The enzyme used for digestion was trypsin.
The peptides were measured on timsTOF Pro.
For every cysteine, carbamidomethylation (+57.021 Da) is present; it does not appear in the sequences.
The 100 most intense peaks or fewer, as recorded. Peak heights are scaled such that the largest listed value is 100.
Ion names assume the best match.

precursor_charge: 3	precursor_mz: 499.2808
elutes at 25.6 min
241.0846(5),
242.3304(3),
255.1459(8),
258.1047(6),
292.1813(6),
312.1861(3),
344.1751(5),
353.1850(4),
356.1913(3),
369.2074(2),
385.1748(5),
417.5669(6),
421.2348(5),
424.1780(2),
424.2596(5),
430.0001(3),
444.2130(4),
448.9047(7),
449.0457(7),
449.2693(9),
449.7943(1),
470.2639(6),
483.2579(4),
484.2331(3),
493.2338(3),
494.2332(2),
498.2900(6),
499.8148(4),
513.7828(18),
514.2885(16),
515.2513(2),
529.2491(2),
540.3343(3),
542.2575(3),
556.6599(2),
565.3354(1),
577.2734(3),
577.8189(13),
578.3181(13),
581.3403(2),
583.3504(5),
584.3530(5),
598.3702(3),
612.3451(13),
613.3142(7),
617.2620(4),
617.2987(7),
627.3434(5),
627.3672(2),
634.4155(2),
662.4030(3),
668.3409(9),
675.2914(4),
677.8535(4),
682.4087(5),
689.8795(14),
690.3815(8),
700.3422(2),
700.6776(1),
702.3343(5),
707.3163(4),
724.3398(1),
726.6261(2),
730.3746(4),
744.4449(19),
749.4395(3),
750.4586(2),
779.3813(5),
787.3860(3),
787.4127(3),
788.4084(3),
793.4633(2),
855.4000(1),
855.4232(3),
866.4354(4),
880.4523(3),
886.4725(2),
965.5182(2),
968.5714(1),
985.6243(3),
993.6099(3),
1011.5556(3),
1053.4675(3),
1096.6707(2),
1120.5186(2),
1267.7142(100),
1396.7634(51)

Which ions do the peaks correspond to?
583.3504,y5
292.1813,y5^2+
449.2693,y8^2+ +SAR
513.7828,y9^2+ +E
577.8189,y10^2+ +Q
1267.7142,y11 +L
1396.7634,y12 +E
470.2639,b4
255.1459,y2-NH3
356.1913,y3-NH3
565.3354,y5-H2O
793.4633,y7-NH3
689.8795,y12-H2O^2+
514.2885,y9^2+ isotope
578.3181,y10^2+ isotope
690.3815,y12-H2O^2+ isotope

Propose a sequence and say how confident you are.
VELQESARPLTPR, 0.99

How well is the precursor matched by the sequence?
Calculated m/z 499.2791 implies an error of +3.4 ppm.

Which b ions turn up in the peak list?
b4.

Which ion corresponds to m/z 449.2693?
m/z 449.2693 corresponds to y8^2+, i.e. the last 8 residues (SARPLTPR), charge 2+.

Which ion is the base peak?
Peak at m/z 1267.7142, assigned y11: the last 11 residues (LQESARPLTPR), charge 1+.